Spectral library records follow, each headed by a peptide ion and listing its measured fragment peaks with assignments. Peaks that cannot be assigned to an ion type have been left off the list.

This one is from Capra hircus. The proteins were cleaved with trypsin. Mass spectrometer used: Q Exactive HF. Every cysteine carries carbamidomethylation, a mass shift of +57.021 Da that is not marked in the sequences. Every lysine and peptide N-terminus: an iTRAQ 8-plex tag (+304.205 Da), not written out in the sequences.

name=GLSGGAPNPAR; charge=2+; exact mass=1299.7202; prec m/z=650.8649
mz|Rel. Int.|annotation
112.0870|154|R-NH3 immonium
169.0971|173|int(AP)
175.1194|1000|y(1)
212.1039|439|int(PN)
229.1323|157|y(2)-NH3
326.1820|874|y(3)-NH3
343.2092|449|y(3)
362.2306|809|b(1)
440.2248|145|y(4)-NH3
447.3195|463|a(2)
475.3163|344|b(2)
537.2771|439|y(5)-NH3
554.3054|437|y(5)
676.3869|558|b(5)
682.3624|153|y(7)
719.4331|355|a(6)
739.3812|386|y(8)
747.4290|591|b(6)
826.4181|765|y(9)
939.4998|372|y(10)
958.5280|411|b(8)
Confidence: 99%

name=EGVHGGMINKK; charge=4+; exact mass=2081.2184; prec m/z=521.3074
mz|Rel. Int.|annotation
102.0550|12|E immonium
104.0526|39|M immonium
110.0712|1000|H immonium
129.1019|26|int(GV-CO)
157.0962|35|int(GV)
167.0927|14|int(HG-CO)
195.0874|57|int(HG)
305.2080|46|whole tag
355.1992|15|b(4)-H2O++
364.2033|91|b(4)++
392.7145|96|b(5)++
412.2168|16|b(6)-H2O++
421.2250|269|b(6)++
434.2511|104|b(1)
442.3075|13|y(2)++
451.3141|104|y(1)
473.2549|25|b(2)-H2O
486.7467|47|b(7)++
491.2718|355|b(2)
498.2932|21|y(8)+++
498.6312|22|y(8)+++ isotope
499.3288|20|y(3)++
555.8692|13|y(4)++
562.3461|178|a(3)
590.3408|237|b(3)
678.4185|36|y(7)++
727.3971|17|b(4)
841.4344|13|b(6)
Confidence: 99%

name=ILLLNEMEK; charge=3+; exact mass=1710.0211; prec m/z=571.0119
mz|Rel. Int.|annotation
102.0549|329|E immonium
104.0528|283|M immonium
216.0982|56|int(NE-CO)
228.1343|101|int(LN)
244.0929|147|int(NE)
305.2090|309|whole tag
390.2987|163|a(1)
418.2932|960|b(1)
451.3134|580|y(1)
503.3831|105|a(2)
531.3777|1000|b(2)
562.3440|157|y(2)-H2O
580.3580|316|y(2)
616.4664|107|a(3)
644.4601|639|b(3)
711.3948|162|y(3)
757.5475|141|b(4)
871.5938|101|b(5)
1000.6227|103|b(6)
Confidence: 99%

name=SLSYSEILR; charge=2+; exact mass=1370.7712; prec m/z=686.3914
mz|Rel. Int.|annotation
102.0549|95|E immonium
112.0871|74|R-NH3 immonium
136.0757|207|Y immonium
158.0924|153|y(1)-NH3
175.1190|1000|y(1)
217.0815|80|int(SE)
223.1081|55|int(SY-CO)
251.1031|73|int(SY)
271.1760|219|y(2)-NH3
288.2037|108|y(2)
305.2096|68|whole tag
330.1665|92|int(SEI)
384.2603|79|y(3)-NH3
392.2409|324|b(1)
401.2878|274|y(3)
467.1747|76|int(SYSE)
477.3296|78|a(2)
487.3145|71|b(2)-H2O
505.3245|135|b(2)
574.3474|106|b(3)-H2O
592.3565|186|b(3)
617.3596|145|y(5)
677.3889|92|parent-H2O++
737.4114|60|b(4)-H2O
755.4196|91|b(4)
780.4244|177|y(6)
824.4432|140|b(5)-H2O
842.4544|105|b(5)
867.4559|423|y(7)
943.4966|80|a(6)
953.4839|118|b(6)-H2O
971.4955|308|b(6)
980.5423|353|y(8)
1084.5830|56|b(7)
Confidence: 99%

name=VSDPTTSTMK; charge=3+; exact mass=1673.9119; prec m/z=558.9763
mz|Rel. Int.|annotation
104.0528|130|M immonium
305.2077|223|whole tag
404.2781|294|b(1)
451.3146|553|y(1)
473.2998|43|b(2)-H2O
491.3112|115|b(2)
582.3552|188|y(2)
588.3270|80|b(3)-H2O
606.3356|1000|b(3)
683.3975|75|y(3)
770.4370|65|y(4)
786.4244|103|b(5)-H2O
804.4415|50|b(5)
871.4697|41|y(5)
Confidence: 99%

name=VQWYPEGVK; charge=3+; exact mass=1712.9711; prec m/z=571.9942
mz|Rel. Int.|annotation
101.0707|83|Q immonium
102.0552|24|E immonium
129.1026|57|int(GV-CO)
136.0757|1000|Y immonium
157.0969|20|int(GV)
159.0913|563|W immonium
199.1075|178|int(PE-CO)
227.1026|149|int(PE)
284.1240|109|int(PEG)
305.2081|144|whole tag
376.2839|57|a(1)
383.1917|26|int(PEGV)
404.2769|469|b(1)
417.2509|56|y(5)++
451.3141|302|y(1)
504.3399|82|a(2)
532.3353|722|b(2)
550.3829|34|y(2)
607.4035|176|y(3)
690.4205|131|a(3)
718.4155|208|b(3)
736.4473|70|y(4)
833.4980|158|y(5)
853.4803|35|a(4)
881.4768|36|b(4)
Confidence: 99%